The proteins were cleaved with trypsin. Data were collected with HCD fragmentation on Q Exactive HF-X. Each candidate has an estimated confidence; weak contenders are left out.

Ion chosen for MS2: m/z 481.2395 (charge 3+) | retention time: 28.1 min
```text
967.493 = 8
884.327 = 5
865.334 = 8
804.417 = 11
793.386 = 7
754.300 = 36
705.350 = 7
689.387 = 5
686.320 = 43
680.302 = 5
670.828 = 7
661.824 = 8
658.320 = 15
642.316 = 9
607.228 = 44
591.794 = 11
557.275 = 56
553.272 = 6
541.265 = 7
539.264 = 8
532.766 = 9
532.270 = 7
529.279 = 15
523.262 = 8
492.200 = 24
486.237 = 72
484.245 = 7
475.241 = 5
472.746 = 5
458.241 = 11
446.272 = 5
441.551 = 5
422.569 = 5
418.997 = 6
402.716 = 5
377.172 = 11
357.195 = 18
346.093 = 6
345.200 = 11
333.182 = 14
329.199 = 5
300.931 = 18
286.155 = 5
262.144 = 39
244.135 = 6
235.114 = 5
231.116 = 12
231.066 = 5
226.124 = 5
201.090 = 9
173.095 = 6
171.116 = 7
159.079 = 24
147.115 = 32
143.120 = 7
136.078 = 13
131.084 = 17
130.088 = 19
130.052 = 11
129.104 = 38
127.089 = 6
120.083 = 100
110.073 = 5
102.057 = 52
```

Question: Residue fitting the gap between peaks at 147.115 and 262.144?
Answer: The gap comes to 115.029. The residue that fits is aspartate (D), residue mass 115.027.

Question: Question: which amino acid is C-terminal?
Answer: Lysine (K)

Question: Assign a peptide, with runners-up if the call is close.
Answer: TGTTNYDDKIADK - 99%

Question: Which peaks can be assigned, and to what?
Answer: 262.144: y2, 129.104: y1-H2O, 147.115: y1, 159.079: b2, 130.088: y1-NH3, 131.084: a2, 333.182: y3, 136.078: Imm-Y, 591.794: y10++, 804.417: y7, 345.200: y6++, 642.316: y11++, 532.766: y9-NH3++, 967.493: y8, 661.824: y12-H2O++, 532.270: y9-H2O++, 670.828: y12++, 541.265: y9++, 484.245: y8++, 244.135: y2-H2O, 475.241: y8-H2O++, 402.716: y7++, 689.387: y6, 446.272: y4

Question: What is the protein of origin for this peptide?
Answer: PBP1A family penicillin-binding protein (MX635_11415, A0AAW8RB67, Carnobacterium divergens), residues 568 to 580; number of other genes with the same peptide: 1.

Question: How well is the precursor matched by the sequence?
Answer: Theory gives m/z 481.2317; the error is then +16.2 ppm.

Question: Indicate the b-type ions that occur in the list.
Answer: b2.

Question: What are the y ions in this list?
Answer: y1, y2, y3, y4, y6, y7, y8, y9, y10, y11 and y12.